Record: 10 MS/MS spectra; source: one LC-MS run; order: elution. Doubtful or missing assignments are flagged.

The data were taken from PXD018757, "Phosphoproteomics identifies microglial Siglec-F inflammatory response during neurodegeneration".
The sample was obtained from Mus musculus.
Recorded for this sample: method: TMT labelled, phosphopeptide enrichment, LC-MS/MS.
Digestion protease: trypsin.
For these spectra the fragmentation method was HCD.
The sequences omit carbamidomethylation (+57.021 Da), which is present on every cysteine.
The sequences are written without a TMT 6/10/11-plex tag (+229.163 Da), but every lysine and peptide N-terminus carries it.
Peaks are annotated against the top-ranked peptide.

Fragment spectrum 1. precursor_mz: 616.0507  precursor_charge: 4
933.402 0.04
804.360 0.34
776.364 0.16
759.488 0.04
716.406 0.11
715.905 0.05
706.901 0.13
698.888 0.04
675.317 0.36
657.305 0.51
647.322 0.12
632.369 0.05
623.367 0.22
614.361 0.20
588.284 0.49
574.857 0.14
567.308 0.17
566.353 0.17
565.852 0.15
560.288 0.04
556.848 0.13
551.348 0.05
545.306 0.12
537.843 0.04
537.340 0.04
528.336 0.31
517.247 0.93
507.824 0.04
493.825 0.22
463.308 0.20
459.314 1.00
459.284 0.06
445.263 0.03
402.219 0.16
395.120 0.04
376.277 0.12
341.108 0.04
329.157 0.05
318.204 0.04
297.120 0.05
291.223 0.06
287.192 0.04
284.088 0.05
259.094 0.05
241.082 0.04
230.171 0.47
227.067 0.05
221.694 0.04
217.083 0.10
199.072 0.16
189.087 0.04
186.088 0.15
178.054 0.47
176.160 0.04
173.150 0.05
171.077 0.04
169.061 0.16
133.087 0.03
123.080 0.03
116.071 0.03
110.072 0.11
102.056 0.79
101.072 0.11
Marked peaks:
immonium Q 101.072
immonium E 102.056
int(GQ) 186.088
int(SE-CO) 189.087
int(SE-H2O) 199.072
int(SE) 217.083
tag ion 230.171
int(EE-H2O) 241.082
int(EE) 259.094
b(1) 287.192
y(1) 376.277
b(2) 402.219
y(4)^2 459.314
y(2) 463.308
y(5)-H2O^2 493.825
b(3) 517.247
y(6)-H3PO4^2 537.340
y(6)-H3PO4^2 iso1 537.843
a(4) 560.288
y(7)-H3PO4^2 565.852
y(7)-H3PO4^2 iso1 566.353
b(4) 588.284
y(8)-H3PO4^2 623.367
a(5) 647.322
b(5)-H2O 657.305
b(5) 675.317
y(10)-H3PO4^2 715.905
a(6) 776.364
b(6) 804.360
b(7) 933.402
Possible peptides:
- GDDASEEGQN[+0.9840]GS[+79.9663]SPKSK (confidence 75%)
- GDDASEEGQNGSS[+79.9663]PKSK as its M+1 isotope (confidence 15%)
From protein: Alpha-adducin (Add1, Q9QYC0) | Location: 453-469 | Taxon: Mus musculus

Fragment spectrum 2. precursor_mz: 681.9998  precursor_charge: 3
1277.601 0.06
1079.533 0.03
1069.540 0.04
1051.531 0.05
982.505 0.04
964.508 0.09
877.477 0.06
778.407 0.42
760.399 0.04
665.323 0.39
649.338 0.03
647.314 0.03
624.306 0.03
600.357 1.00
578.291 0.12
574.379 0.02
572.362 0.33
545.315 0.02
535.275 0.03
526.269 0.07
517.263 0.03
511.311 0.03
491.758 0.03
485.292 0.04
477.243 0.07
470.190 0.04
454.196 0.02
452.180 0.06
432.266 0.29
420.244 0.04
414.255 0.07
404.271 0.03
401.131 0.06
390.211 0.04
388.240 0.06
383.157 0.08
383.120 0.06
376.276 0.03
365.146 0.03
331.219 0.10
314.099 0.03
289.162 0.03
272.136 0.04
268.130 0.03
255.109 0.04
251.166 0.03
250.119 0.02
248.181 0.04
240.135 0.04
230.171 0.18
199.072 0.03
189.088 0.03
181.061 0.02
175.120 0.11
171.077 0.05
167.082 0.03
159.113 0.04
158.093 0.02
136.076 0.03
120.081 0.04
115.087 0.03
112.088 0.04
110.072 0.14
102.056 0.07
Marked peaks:
immonium R-NH3 112.088
y(1)-NH3 158.093
int(ST-H2O) 171.077
y(1) 175.120
int(ST) 189.088
tag ion 230.171
y(2)-NH3 272.136
y(2) 289.162
b(1) 331.219
y(3) 390.211
a(2) 404.271
b(2)-H2O 414.255
b(2) 432.266
y(4) 477.243
b(3)-H2O 511.311
a(4) 572.362
y(5) 578.291
b(4) 600.357
y(6)-H2O 647.314
parent-H3PO4^3 649.338
y(6) 665.323
y(7)-H2O 760.399
y(7) 778.407
y(8) 877.477
y(9) 964.508
b(8)-H3PO4 982.505
b(9)-H3PO4 1069.540
y(10) 1079.533
Possible peptides:
- TTPAPST[+79.9663]N[+0.9840]SVLSTSTNR (confidence 90%)
From protein: Serine/threonine-protein kinase MARK2 (Mark2, Q05512) | Location: 463-479 | Taxon: Mus musculus

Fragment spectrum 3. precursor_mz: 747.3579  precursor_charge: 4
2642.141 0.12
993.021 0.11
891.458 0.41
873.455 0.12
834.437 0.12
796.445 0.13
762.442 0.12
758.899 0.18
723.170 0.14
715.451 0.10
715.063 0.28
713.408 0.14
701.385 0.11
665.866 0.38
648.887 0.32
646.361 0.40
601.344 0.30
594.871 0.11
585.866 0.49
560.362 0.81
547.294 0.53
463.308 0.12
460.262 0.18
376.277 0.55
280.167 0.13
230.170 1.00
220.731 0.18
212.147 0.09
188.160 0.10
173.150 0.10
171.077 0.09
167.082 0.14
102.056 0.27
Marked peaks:
immonium E 102.056
tag ion 230.170
y(1) 376.277
b(2) 460.262
y(2) 463.308
b(3) 547.294
y(3) 560.362
y(7)-H3PO4^2 585.866
b(4) 646.361
b(6) 834.437
b(7)-H2O 873.455
b(7) 891.458
Possible peptides:
- TESVTSGPLS[+79.9663]PEGS[+79.9663]PSKS[+79.9663]PSK (confidence 70%)
- TESVTSGPLS[+79.9663]PEGS[+79.9663]PS[+79.9663]KSPSK (confidence 15%)
The doubt is over which residue is modified.
From protein: Beta-adducin (Add2, Q9QYB8) | Location: 683-703 | Taxon: Mus musculus

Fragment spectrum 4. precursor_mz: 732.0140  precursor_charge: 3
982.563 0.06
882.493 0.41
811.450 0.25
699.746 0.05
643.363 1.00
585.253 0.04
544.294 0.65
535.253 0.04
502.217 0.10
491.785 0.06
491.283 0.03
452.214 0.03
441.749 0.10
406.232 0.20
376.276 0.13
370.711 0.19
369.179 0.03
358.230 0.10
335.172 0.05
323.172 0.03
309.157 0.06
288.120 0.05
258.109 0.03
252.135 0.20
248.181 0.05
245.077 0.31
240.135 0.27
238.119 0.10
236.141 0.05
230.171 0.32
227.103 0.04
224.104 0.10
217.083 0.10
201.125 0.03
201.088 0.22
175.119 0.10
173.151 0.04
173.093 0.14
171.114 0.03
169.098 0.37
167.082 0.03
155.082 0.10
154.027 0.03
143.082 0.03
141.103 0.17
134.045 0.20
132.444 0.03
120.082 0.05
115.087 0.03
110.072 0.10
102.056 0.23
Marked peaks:
immonium E 102.056
int(AA-CO) 115.087
y(1) 134.045
int(PA-CO) 141.103
int(AA) 143.082
int(AT-H2O) 155.082
int(PA) 169.098
int(AV) 171.114
int(AT) 173.093
int(AE) 201.088
int(VT) 201.125
int(TD) 217.083
tag ion 230.171
int(PAA) 240.135
y(2)-H2O 245.077
int(DAA) 258.109
int(TDA) 288.120
b(1) 358.230
int(PAAE) 369.179
y(5) 502.217
b(3) 544.294
y(6)-H3PO4 585.253
b(4) 643.363
b(6) 811.450
b(7) 882.493
Possible peptides:
- QADVPAAVTDAAATT[+79.9663]PAAED (confidence 60%)
- QADVPAAVT[+79.9663]DAAATTPAAED (confidence 20%)
- QADVPAAVTDAAAT[+79.9663]TPAAED (confidence 10%)
The doubt is over which residue is modified.
From protein: Neuromodulin (Gap43, P06837) | Location: 158-177 | Taxon: Mus musculus

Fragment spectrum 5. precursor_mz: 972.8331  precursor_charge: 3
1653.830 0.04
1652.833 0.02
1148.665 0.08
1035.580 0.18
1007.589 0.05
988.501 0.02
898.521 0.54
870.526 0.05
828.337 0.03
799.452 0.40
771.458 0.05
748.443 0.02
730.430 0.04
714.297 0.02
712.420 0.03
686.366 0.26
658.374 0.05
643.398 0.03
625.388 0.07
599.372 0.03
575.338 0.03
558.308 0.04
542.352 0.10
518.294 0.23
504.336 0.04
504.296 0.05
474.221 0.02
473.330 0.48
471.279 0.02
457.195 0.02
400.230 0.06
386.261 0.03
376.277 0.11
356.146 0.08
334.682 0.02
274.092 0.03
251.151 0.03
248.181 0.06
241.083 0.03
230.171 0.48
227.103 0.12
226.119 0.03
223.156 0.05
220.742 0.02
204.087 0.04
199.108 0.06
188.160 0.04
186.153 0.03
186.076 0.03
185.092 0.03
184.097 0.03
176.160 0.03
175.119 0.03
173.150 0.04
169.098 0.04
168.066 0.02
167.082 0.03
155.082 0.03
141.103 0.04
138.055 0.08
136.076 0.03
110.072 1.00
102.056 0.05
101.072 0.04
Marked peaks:
immonium Q 101.072
immonium E 102.056
immonium H 110.072
int(PE-CO) 199.108
int(HI-CO) 223.156
int(PE) 227.103
tag ion 230.171
int(HI) 251.151
int(PEE) 356.146
y(1) 376.277
int(PEET) 457.195
b(3) 471.279
y(2) 473.330
b(8)^2 518.294
y(3)-H3PO4 542.352
b(4) 558.308
y(4)-H3PO4 643.398
a(5) 658.374
b(5) 686.366
int(PEETQE) 714.297
y(5)-H3PO4 730.430
a(6) 771.458
b(6) 799.452
a(7) 870.526
b(7) 898.521
b(16)^2 988.501
a(8) 1007.589
b(8) 1035.580
b(9) 1148.665
Possible peptides:
- PGSSQLVHIPEETQENISTS[+79.9663]PK (confidence 90%)
From protein: Phospholipid phosphatase-related protein type 4 (Plppr4, Q7TME0) | Location: 530-551 | Taxon: Mus musculus

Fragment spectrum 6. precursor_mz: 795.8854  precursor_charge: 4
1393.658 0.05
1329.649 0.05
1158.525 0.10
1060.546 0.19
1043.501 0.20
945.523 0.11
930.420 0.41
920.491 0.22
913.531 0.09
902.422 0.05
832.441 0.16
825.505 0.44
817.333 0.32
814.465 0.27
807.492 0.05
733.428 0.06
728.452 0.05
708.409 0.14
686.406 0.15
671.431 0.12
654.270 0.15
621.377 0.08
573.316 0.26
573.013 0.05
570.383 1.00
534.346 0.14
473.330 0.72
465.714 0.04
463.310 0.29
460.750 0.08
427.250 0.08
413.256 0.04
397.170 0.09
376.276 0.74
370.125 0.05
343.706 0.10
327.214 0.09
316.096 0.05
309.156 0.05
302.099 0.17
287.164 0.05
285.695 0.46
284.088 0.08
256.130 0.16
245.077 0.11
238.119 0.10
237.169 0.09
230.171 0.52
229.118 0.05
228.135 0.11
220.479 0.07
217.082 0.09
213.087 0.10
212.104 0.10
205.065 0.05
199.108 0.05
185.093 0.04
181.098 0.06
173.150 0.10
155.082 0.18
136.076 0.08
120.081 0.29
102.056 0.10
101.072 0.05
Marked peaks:
immonium Q 101.072
immonium E 102.056
immonium F 120.081
tag ion 230.171
int(EDG-H2O) 284.088
int(EDG) 302.099
y(1) 376.276
b(2)-H2O 427.250
y(7)^2 460.750
y(2) 463.310
y(3) 534.346
b(3) 573.316
y(4) 621.377
b(4) 686.406
y(5) 708.409
b(5) 814.465
b(6) 913.531
y(7) 920.491
Possible peptides:
- QSQIQVFEDGADTTSLET[+79.9663]PDSSASK as its M+1 isotope (confidence 40%)
- QSQIQVFEDGADTTS[+79.9663]LETPDSSASK as its M+1 isotope (confidence 20%)
- QSQIQVFEDGADT[+79.9663]TSLETPDSSASK as its M+1 isotope (confidence 15%)
- QSQIQVFEDGADTT[+79.9663]SLETPDSSASK as its M+1 isotope (confidence 15%)
The doubt is over which residue is modified.
From protein: Dynactin subunit 1 (Dctn1, Q6NZM3) | Location: 74-98 | Taxon: Mus musculus

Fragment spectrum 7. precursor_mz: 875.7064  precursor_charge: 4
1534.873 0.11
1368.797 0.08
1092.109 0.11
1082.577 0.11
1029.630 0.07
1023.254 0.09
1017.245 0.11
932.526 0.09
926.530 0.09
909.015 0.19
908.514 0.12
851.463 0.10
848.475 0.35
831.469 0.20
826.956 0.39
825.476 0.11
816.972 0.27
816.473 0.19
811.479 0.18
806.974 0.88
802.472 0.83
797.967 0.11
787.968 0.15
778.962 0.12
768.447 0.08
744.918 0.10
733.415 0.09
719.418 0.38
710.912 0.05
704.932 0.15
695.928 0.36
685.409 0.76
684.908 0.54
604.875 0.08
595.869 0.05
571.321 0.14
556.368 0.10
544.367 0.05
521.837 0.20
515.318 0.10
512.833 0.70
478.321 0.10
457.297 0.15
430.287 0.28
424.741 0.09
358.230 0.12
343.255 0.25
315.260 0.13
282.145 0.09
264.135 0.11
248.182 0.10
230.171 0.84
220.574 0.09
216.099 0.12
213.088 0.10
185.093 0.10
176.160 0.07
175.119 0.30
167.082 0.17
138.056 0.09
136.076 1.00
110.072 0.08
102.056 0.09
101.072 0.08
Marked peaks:
immonium E 102.056
y(1) 175.119
tag ion 230.171
int(PSP-H2O) 264.135
int(PSP) 282.145
a(1) 315.260
b(1) 343.255
b(2) 430.287
b(5)^2 478.321
b(6)-H3PO4^2 512.833
y(7)^2 515.318
int(KTP) 556.368
y(5) 571.321
b(8)-H3PO4^2 604.875
y(10)^2 684.908
int(EKTP) 685.409
y(11)-H3PO4^2 719.418
b(10)-H3PO4^2 744.918
y(13)-H3PO4^2 816.473
y(13)-H3PO4^2 iso1 816.972
y(15)-H3PO4^2 908.514
y(15)-H3PO4^2 iso1 909.015
y(7) 1029.630
y(10) 1368.797
y(12)-H3PO4 1534.873
Possible peptides:
- LSPAKS[+79.9663]PSLS[+79.9663]PSPPS[+79.9663]PIEKTPLGER (confidence 60%)
- LSPAKS[+79.9663]PSLSPS[+79.9663]PPS[+79.9663]PIEKTPLGER (confidence 20%)
- LSPAKSPS[+79.9663]LS[+79.9663]PSPPS[+79.9663]PIEKTPLGER (confidence 5%)
The doubt is over which residue is modified.
From protein: Microtubule-associated protein 1B (Map1b, P14873) | Location: 1246-1270 | Taxon: Mus musculus

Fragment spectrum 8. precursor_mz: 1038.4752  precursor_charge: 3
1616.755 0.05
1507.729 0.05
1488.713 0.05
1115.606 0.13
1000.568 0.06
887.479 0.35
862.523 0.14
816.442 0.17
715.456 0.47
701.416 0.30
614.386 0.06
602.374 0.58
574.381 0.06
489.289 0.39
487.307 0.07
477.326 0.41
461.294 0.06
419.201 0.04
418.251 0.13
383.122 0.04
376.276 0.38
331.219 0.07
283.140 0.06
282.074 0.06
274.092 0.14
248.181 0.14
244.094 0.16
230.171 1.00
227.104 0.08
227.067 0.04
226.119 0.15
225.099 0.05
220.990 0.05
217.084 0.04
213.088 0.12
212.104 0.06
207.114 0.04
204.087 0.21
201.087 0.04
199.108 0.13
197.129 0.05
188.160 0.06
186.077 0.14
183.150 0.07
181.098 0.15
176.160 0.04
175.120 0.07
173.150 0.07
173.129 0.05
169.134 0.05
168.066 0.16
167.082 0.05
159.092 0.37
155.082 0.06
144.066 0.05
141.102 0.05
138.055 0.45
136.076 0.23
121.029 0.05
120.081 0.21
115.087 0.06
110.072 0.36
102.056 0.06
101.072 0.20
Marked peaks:
immonium Q 101.072
immonium E 102.056
immonium H 110.072
immonium F 120.081
immonium W 159.092
int(SH) 225.099
tag ion 230.171
int(DQ) 244.094
b(1) 331.219
y(1) 376.276
b(2) 418.251
a(3) 461.294
y(2) 477.326
b(3) 489.289
a(4) 574.381
b(4) 602.374
y(3) 614.386
y(4) 701.416
b(5) 715.456
y(5) 816.442
b(6) 862.523
y(6) 887.479
y(7) 1000.568
y(8) 1115.606
Possible peptides:
- TSALLFS[+79.9663]S[+79.9663]DEEDQWN[+0.9840]IADSHTK (confidence 45%)
- TSALLFS[+79.9663]S[+79.9663]DEEDQWNIADSHTK as its M+1 isotope (confidence 40%)
The extra dalton could be deamidation or an isotope peak.
From protein: WASH complex subunit 2 (Washc2, Q6PGL7) | Location: 607-628 | Taxon: Mus musculus

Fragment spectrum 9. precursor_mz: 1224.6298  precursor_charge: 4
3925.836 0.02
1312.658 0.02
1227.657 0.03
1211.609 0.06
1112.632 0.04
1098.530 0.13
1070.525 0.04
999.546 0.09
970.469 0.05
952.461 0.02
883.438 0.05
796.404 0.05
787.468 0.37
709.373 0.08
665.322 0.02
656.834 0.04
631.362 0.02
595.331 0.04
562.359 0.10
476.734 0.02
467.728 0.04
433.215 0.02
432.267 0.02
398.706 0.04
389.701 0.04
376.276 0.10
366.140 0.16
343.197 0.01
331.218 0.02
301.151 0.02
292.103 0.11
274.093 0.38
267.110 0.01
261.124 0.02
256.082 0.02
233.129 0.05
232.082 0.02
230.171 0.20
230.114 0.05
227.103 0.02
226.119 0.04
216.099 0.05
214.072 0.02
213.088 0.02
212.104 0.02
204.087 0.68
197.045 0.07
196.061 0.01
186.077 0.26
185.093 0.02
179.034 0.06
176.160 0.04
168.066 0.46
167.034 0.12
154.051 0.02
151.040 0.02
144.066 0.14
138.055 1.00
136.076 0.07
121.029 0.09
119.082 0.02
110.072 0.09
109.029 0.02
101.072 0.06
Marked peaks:
immonium Q 101.072
immonium H 110.072
immonium Y 136.076
tag ion 230.171
int(TQA) 301.151
b(1) 331.218
int(QIT) 343.197
y(1) 376.276
b(2) 432.267
y(2) 562.359
b(3) 595.331
b(4) 709.373
y(4) 787.468
b(5) 796.404
b(6) 883.438
b(7)-H2O 952.461
b(7) 970.469
y(6) 999.546
b(8) 1098.530
y(7) 1112.632
b(9) 1211.609
y(8) 1227.657
b(10) 1312.658
Possible peptides:
- TTYNSSSQITQAT[+79.9663]PYATTQILHSNSIHELAVDLPDPQWK as its M+1 isotope (confidence 35%)
- TTYNSSSQITQATPYATTQILHSNS[+79.9663]IHELAVDLPDPQWK as its M+1 isotope (confidence 10%)
- TTYNSSSQITQATPYATTQILHS[+79.9663]NSIHELAVDLPDPQWK as its M+1 isotope (confidence 10%)
- TTYNSSSQITQATPY[+79.9663]ATTQILHSNSIHELAVDLPDPQWK as its M+1 isotope (confidence 10%)
The doubt is over which residue is modified.

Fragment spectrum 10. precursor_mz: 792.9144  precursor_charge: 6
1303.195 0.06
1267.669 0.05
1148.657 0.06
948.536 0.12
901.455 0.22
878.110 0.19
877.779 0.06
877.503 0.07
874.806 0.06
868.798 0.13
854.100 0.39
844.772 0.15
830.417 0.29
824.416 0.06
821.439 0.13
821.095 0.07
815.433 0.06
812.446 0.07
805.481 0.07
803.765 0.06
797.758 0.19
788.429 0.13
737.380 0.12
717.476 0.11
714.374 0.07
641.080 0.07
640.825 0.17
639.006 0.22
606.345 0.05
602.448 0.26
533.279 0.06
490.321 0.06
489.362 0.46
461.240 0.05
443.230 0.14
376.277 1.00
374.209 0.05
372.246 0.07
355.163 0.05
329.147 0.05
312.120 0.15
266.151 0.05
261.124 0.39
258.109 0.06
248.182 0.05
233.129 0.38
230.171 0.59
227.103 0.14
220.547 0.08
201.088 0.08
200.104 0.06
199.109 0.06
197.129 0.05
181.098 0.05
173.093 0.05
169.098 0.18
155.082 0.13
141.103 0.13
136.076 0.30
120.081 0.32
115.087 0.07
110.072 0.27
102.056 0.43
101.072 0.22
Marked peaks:
immonium Q 101.072
immonium E 102.056
immonium F 120.081
immonium Y 136.076
int(AP-CO) 141.103
int(AP) 169.098
int(EA-CO) 173.093
int(EP-CO) 199.109
int(AQ) 200.104
int(EA) 201.088
int(EP) 227.103
tag ion 230.171
int(PY-CO) 233.129
int(QE) 258.109
int(PY) 261.124
int(AQE) 329.147
int(PYI) 374.209
y(1) 376.277
int(PYIS) 461.240
y(2) 489.362
b(3) 533.279
y(3) 602.448
b(10)^3 639.006
b(12)^3 714.374
y(4) 717.476
y(12)-NH3^2 788.429
b(15)^3 830.417
b(16)^3 854.100
y(5) 877.503
b(17)^3 877.779
b(17)^3 iso1 878.110
b(18)^3 901.455
y(6) 948.536
y(8) 1148.657
Possible peptides:
- TSDS[+79.9663]KEEIKEPESFNAAAQEAEAPYISIACDLIK as its M+1 isotope (confidence 35%)
- TSDSKEEIKEPES[+79.9663]FNAAAQEAEAPYISIACDLIK as its M+1 isotope (confidence 25%)
- TSDSKEEIKEPESFNAAAQEAEAPY[+79.9663]ISIACDLIK as its M+1 isotope (confidence 15%)
The doubt is over which residue is modified.